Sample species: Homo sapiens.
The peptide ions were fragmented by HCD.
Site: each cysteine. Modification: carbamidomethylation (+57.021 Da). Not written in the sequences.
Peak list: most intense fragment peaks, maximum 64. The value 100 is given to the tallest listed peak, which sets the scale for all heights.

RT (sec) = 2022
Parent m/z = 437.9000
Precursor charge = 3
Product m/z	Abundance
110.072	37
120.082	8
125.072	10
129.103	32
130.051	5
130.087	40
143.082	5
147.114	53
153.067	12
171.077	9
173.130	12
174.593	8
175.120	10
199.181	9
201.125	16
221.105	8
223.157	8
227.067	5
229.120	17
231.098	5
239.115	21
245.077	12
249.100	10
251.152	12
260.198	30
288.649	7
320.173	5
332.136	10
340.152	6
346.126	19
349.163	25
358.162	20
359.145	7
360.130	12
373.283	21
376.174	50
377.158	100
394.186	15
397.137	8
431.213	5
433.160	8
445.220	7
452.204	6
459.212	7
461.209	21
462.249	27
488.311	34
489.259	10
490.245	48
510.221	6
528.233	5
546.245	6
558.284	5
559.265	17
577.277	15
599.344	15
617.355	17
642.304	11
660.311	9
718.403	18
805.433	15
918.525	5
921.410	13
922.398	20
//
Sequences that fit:
- QQHLSTEDLIK | probable
Calculated monoisotopic mass: 1310.6830 Da
Precursor error: -3.7 ppm
Cleavages seen: 8 of 10
From protein: Centrosomal protein of 76 kDa (CEP76, Q8TAP6)
Organism: Homo sapiens
Observed mass: 1310.678 Da
Order not fixed by the main ion series: Q1-H3
Fragment ions:
110.07,imm. H
129.10,y1-H2O
130.09,y1-NH3
147.11,y1
173.13,LS-CO internal
201.13,LS internal
223.16,HL-CO internal
227.07,ED-H2O internal
229.12,DL internal
231.10,TE internal
239.12,b2-H2O
245.08,ED internal
251.15,HL internal
260.20,y2
288.65,b5-H2O++
340.15,EDL-H2O internal
346.13,TED internal
358.16,EDL internal
373.28,y3
376.17,b3-H2O
377.16,b3-NH3
394.19,b3
431.21,LSTE internal
433.16,STED internal
459.21,TEDL internal
461.21,b8-H2O++
488.31,y4
489.26,b4-H2O
490.25,b4-NH3
577.28,b5-NH3
599.34,y5-H2O
617.36,y5
718.40,y6
805.43,y7
918.53,y8
921.41,b8-H2O
922.40,b8-NH3